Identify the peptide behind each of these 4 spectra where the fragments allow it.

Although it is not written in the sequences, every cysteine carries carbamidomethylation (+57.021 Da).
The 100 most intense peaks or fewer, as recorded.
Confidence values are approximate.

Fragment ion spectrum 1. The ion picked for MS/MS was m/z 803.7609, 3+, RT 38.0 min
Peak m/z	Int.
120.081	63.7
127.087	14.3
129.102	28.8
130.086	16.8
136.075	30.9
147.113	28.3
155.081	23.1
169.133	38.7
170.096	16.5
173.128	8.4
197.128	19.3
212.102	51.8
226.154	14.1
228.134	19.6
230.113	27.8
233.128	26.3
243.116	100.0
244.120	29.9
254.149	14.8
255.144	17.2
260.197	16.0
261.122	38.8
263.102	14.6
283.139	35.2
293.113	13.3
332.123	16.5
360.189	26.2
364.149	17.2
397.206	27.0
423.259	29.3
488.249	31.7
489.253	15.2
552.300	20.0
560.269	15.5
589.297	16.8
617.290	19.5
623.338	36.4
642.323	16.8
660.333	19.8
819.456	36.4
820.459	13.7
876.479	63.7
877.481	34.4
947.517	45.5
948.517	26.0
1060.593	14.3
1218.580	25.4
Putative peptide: AGTAPYVQVFDSLLAGPVAEYLK (confidence 99%)
Peak labels: imm. F = 120.081 | int. GP-CO = 127.087 | y1-H2O = 129.102 | y1-NH3 = 130.086 | imm. Y = 136.075 | y1 = 147.113 | int. GP = 155.081 | int. PV-CO = 169.133 | int. PV = 197.128 | b3-H2O = 212.102 | int. VQ = 228.134 | b3 = 230.113 | int. PY-CO = 233.128 | int. GPV = 254.149 | y2 = 260.197 | int. PY = 261.122 | int. FD = 263.102 | b4-H2O = 283.139 | int. EY = 293.113 | int. PYV = 360.189 | int. AEY = 364.149 | int. PVAE = 397.206 | y3 = 423.259 | int. PYVQ = 488.249 | int. PYVQ 13C = 489.253 | y4 = 552.300 | int. PVAEY = 560.269 | y5 = 623.338 | b7-H2O = 642.323 | b7 = 660.333 | y7 = 819.456 | y7 13C = 820.459 | y8 = 876.479 | y8 13C = 877.481 | y9 = 947.517 | y9 13C = 948.517 | y10 = 1060.593 | b12-H2O = 1218.580

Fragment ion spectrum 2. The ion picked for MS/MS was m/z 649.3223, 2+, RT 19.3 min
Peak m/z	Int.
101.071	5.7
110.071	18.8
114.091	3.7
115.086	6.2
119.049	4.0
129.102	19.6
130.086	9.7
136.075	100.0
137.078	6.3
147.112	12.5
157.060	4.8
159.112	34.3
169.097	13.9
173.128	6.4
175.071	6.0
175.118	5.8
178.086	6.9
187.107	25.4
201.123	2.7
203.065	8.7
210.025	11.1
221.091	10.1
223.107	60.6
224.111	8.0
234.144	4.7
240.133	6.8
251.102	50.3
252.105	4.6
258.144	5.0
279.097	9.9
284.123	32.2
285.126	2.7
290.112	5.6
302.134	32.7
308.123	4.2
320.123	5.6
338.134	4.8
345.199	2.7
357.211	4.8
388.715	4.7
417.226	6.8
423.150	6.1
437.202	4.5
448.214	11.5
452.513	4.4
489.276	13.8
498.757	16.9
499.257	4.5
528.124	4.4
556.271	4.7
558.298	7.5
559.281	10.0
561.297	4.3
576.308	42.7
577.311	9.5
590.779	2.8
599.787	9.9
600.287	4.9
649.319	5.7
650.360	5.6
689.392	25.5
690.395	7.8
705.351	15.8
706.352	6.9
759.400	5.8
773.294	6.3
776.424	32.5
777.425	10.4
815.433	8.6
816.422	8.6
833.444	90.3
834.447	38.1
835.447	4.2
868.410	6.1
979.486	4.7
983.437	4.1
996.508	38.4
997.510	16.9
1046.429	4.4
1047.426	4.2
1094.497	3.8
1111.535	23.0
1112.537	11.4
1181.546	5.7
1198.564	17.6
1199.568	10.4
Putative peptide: VSDYGSLSGREK (confidence 99%)
Peak labels: y1-H2O = 129.102 | y1-NH3 = 130.086 | imm. Y = 136.075 | imm. Y 13C = 137.078 | y1 = 147.112 | a2 = 159.112 | b2-H2O = 169.097 | int. SL-CO = 173.128 | int. SD-CO = 175.071 | b2 = 187.107 | int. SL = 201.123 | int. SD = 203.065 | int. YG = 221.091 | int. DY-CO = 251.102 | int. DY-CO 13C = 252.105 | y2-H2O = 258.144 | int. DY = 279.097 | b3-H2O = 284.123 | b3-H2O 13C = 285.126 | int. YGS-H2O = 290.112 | b3 = 302.134 | int. YGS = 308.123 | y6++ = 345.199 | y7++ = 388.715 | y8++ = 417.226 | int. SDYG = 423.150 | y4 = 489.276 | y9++ = 498.757 | y9++ 13C = 499.257 | y10++ = 556.271 | y5-H2O = 558.298 | y5-NH3 = 559.281 | y5 = 576.308 | y5 13C = 577.311 | y11-H2O++ = 590.779 | y11++ = 599.787 | y11++ 13C = 600.287 | precursor++ = 649.319 | y6 = 689.392 | y6 13C = 690.395 | y7-NH3 = 759.400 | y7 = 776.424 | y7 13C = 777.425 | y8-H2O = 815.433 | y8-NH3 = 816.422 | y8 = 833.444 | y8 13C = 834.447 | y8 13C2 = 835.447 | y9-NH3 = 979.486 | y9 = 996.508 | y9 13C = 997.510 | y10 = 1111.535 | y10 13C = 1112.537 | y11-NH3 = 1181.546 | y11 = 1198.564 | y11 13C = 1199.568

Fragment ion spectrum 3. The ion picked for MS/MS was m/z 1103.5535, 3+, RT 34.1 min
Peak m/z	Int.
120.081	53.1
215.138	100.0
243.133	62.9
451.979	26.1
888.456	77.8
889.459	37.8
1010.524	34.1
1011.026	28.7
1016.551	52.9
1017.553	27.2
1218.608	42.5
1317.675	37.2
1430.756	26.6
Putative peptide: EIVDTNGAGDAFVGGFLSQLVSDKPLTECIR (confidence 60%)
Peak labels: imm. F = 120.081 | a2 = 215.138 | b2 = 243.133 | y7 = 888.456 | y7 13C = 889.459 | y18++ = 1010.524 | y18++ 13C = 1011.026 | y8 = 1016.551 | y8 13C = 1017.553 | y10 = 1218.608 | y11 = 1317.675 | y12 = 1430.756

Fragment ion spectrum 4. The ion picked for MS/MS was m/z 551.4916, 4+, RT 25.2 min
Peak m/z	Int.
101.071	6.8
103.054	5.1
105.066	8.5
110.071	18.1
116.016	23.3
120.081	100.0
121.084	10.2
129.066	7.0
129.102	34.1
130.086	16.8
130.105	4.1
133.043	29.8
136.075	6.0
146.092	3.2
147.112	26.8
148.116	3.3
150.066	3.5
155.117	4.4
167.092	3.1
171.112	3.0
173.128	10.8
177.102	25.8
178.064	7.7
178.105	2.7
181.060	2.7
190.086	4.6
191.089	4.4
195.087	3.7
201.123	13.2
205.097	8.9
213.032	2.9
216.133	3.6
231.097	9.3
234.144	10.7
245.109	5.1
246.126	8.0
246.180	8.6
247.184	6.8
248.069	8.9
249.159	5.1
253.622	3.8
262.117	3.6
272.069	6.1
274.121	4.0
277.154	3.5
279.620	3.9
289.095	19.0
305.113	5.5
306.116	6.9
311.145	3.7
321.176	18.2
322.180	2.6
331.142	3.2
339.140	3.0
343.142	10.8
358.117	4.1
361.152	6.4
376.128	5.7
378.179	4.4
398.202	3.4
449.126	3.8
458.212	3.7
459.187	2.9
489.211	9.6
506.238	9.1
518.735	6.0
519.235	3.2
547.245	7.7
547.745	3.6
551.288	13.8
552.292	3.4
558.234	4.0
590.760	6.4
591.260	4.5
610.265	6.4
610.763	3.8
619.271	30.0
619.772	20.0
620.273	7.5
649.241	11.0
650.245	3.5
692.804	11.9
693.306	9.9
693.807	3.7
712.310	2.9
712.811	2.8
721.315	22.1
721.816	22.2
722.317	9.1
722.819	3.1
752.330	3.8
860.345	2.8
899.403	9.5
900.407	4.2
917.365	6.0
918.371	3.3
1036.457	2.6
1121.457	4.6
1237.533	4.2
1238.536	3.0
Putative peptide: LSCQCLGFGSGHFRCDSSK (confidence 99%)
Peak labels: imm. Q = 101.071 | imm. H = 110.071 | imm. F = 120.081 | imm. F 13C = 121.084 | y1-H2O = 129.102 | y1-NH3 = 130.086 | y1-H2O 13C = 130.105 | imm. C(cam) = 133.043 | y1 = 147.112 | y1 13C = 148.116 | int. GH-CO = 167.092 | int. LG = 171.112 | a2 = 173.128 | int. GF-CO = 177.102 | int. GF-CO 13C = 178.105 | int. GH = 195.087 | b2 = 201.123 | int. GF = 205.097 | y2-H2O = 216.133 | y2 = 234.144 | int. CL-CO = 246.126 | int. SC = 248.069 | int. GFG = 262.117 | int. CL = 274.121 | int. CQ = 289.095 | y3 = 321.176 | y3 13C = 322.180 | int. CLG = 331.142 | int. GSGH = 339.140 | b3-H2O = 343.142 | int. SCQ-H2O = 358.117 | b3 = 361.152 | int. SCQ = 376.128 | int. CQC = 449.126 | b4 = 489.211 | y8++ = 518.735 | y8++ 13C = 519.235 | y9++ = 547.245 | y9++ 13C = 547.745 | y10++ = 590.760 | y10++ 13C = 591.260 | y11-H2O++ = 610.265 | y11-H2O++ 13C = 610.763 | y11++ = 619.271 | y11++ 13C = 619.772 | y11++ 13C2 = 620.273 | b5 = 649.241 | b5 13C = 650.245 | y12++ = 692.804 | y12++ 13C = 693.306 | y12++ 13C2 = 693.807 | y13-H2O++ = 712.310 | y13-H2O++ 13C = 712.811 | y13++ = 721.315 | y13++ 13C = 721.816 | y13++ 13C2 = 722.317 | y13++ 13C3 = 722.819 | y6 = 752.330 | y7 = 899.403 | y7 13C = 900.407 | y8 = 1036.457 | y11 = 1237.533 | y11 13C = 1238.536

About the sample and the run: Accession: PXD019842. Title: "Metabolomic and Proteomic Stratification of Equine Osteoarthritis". The biological material was derived from Equus caballus. enzyme=trypsin. The instrument in this experiment was Q Exactive.